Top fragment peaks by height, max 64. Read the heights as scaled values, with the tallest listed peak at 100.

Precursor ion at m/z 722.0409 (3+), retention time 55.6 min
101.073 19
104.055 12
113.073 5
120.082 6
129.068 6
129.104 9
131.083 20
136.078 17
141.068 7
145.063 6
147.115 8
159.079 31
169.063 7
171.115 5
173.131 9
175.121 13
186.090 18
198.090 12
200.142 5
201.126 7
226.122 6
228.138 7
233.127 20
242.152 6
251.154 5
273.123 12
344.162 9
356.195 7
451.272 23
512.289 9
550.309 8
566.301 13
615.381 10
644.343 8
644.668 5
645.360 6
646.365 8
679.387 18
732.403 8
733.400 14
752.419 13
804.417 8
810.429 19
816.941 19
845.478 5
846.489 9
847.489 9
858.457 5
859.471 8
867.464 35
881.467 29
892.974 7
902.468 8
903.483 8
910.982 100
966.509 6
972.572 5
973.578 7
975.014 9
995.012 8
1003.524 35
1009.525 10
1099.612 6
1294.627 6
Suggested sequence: ASGQSTERPQLQAMLDYLR
Confidence: 0.99
Other candidates: none
Formula: C91H150N28O31S
Mass error: +12.3 ppm
Intensity explained: 67%
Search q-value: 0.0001
Order not fixed by the main ion series: A1-S2, R8-L11, Y17-L18
Ion assignments:
101.073 19 immonium Q
104.055 12 immonium M
113.073 5 ?
120.082 6 ?
129.068 6 ?
129.104 9 ?
131.083 20 a2
136.078 17 immonium Y
141.068 7 b2-H2O
145.063 6 SG internal
147.115 8 ?
159.079 31 b2
169.063 7 ?
171.115 5 ?
173.131 9 ?
175.121 13 y1
186.090 18 GQ internal
198.090 12 b3-H2O
200.142 5 ?
201.126 7 ?
226.122 6 PQ internal
228.138 7 ?
233.127 20 ?
242.152 6 QL internal
251.154 5 ?
273.123 12 SGQ internal
344.162 9 b4
356.195 7 ?
451.272 23 y3
512.289 9 ?
550.309 8 ?
566.301 13 y4
615.381 10 ?
644.343 8 ?
644.668 5 ?
645.360 6 ?
646.365 8 ?
679.387 18 y5
732.403 8 ?
733.400 14 ?
752.419 13 y12²⁺
804.417 8 ?
810.429 19 y6
816.941 19 y13²⁺
845.478 5 ?
846.489 9 ?
847.489 9 ?
858.457 5 y14-H2O²⁺
859.471 8 ?
867.464 35 y14²⁺
881.467 29 y7
892.974 7 ?
902.468 8 y15-NH3²⁺
903.483 8 ?
910.982 100 y15²⁺
966.509 6 ?
972.572 5 ?
973.578 7 ?
975.014 9 y16²⁺
995.012 8 y17-NH3²⁺
1003.524 35 y17²⁺
1009.525 10 y8
1099.612 6 ?
1294.627 6 ?

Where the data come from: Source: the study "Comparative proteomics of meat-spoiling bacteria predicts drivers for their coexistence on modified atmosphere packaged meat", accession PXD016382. Experimental condition: material: bacterial cells; medium: meat simulation medium; time: exponential growth phase. Proteolytic enzyme: trypsin. Tandem mass spectra were obtained on Q Exactive HF-X by means of HCD fragmentation.